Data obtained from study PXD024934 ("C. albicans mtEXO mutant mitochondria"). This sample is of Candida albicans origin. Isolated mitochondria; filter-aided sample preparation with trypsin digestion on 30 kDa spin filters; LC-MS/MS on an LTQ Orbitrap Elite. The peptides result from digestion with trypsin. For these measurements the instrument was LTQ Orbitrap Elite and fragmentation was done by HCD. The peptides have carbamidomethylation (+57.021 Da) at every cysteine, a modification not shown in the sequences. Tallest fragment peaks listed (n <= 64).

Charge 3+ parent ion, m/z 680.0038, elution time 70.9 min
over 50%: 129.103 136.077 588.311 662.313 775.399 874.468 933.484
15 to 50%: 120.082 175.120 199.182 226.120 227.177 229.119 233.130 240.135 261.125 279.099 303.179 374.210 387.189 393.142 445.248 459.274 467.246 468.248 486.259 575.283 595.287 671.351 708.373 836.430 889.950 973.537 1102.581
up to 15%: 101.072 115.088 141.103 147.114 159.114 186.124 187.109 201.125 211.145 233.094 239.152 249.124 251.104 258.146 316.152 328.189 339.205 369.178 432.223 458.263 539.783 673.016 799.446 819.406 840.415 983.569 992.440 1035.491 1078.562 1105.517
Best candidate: YDNVEKENLPQLYEQR
Certainty: near certain
Other contenders: -
Chemical formula: C89H136N24O31; Calculated mass: 2036.9803 Da; Intensity explained: 34%; Backbone bonds with an ion: 10 of 15; Source protein: MICOS complex subunit (CAALFM_C111760CA, A0A1D8PF88); Precursor neutral mass: 2036.990 Da
Assignments: 101.072 -> immonium Q, 136.077 -> immonium Y, 175.120 -> y1, 251.104 -> a2, 279.099 -> b2, 303.179 -> y2, 339.205 -> internal LPQ, 369.178 -> internal EKE-H2O, 387.189 -> internal EKE, 393.142 -> b3, 432.223 -> y3, 467.246 -> y7++, 486.259 -> internal VEKE, 595.287 -> y4, 708.373 -> y5, 819.406 -> y6-NH3, 836.430 -> y6, 933.484 -> y7, 992.440 -> b8, 1105.517 -> b9